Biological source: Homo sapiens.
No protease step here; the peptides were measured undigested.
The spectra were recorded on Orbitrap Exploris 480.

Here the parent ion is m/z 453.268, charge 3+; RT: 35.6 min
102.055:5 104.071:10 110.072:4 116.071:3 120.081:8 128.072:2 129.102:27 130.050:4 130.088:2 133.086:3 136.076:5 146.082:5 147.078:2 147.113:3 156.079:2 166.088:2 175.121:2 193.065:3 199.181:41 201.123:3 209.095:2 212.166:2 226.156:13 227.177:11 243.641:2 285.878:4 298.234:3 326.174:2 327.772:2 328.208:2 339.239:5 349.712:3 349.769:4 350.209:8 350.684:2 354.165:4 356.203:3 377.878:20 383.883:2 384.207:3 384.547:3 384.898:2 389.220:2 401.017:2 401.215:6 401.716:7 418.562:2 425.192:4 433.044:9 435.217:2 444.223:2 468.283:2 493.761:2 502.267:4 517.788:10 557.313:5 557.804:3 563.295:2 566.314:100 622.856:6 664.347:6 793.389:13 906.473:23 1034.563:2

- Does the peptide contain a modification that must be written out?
  No reportable modification.

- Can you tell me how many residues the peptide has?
  The peptide is 11 residues long.

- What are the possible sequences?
  LLPKIETMREK (prob. 99%)

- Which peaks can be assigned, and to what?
  Imm-E 102.055 | y1-H2O 129.102 | y1-NH3 130.088 | y1 147.113 | a2 199.181 | int(PK) 226.156 | b2 227.177 | int(LPK) 339.239 | y9+++ 377.878 | int(PKIE) 468.283 | y8++ 517.788 | y9-H2O++ 557.313 | y9-NH3++ 557.804 | y4 563.295 | y9++ 566.314 | y10++ 622.856 | y5 664.347 | y6 793.389 | y7 906.473 | y8 1034.563